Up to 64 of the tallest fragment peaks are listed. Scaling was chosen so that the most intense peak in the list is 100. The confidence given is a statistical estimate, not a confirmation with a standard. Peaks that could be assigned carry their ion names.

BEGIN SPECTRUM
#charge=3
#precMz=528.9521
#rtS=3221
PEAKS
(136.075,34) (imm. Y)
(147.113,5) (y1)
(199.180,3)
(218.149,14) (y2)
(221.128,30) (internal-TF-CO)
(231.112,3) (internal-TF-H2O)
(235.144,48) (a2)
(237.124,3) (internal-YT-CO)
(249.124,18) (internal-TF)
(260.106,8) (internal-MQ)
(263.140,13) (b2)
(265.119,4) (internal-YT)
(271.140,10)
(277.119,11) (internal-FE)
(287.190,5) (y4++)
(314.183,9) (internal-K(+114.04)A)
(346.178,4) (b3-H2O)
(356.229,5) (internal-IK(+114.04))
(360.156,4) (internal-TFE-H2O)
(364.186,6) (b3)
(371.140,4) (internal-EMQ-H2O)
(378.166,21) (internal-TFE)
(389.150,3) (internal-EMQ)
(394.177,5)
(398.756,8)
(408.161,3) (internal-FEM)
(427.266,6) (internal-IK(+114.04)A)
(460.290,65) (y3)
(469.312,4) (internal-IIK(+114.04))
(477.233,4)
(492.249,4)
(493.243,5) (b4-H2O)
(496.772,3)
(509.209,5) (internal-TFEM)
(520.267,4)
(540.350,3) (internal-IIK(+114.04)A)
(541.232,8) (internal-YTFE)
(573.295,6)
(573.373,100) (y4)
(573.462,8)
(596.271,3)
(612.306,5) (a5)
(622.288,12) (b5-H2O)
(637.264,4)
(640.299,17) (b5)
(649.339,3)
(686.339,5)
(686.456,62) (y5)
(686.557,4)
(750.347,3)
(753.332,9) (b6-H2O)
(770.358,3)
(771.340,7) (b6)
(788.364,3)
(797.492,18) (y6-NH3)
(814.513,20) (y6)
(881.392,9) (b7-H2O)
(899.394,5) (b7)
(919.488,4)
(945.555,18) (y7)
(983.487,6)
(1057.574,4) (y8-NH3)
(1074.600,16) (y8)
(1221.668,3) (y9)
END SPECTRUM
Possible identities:
* VYTFEMQIIK(+114.04)AK (confidence 99%)
Molecular formula: C73H117N17O20S
Theoretical neutral mass: 1583.8381 Da
Explained intensity: 88%
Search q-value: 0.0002
Species: Mus musculus
Precursor neutral mass: 1583.834 Da
Residues the ladder does not order: V1-Y2

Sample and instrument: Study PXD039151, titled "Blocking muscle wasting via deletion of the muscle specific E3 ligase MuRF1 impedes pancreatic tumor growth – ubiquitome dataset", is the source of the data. The sample was taken from Mus musculus. Experimental condition: material: tibialis anterior muscle (pooled); extract: diGly (K-ε-GG) ubiquitin remnant peptide enrichment. The peptides come from proteins digested with trypsin. Spectra were acquired by HCD fragmentation; the instrument was Orbitrap Fusion Lumos.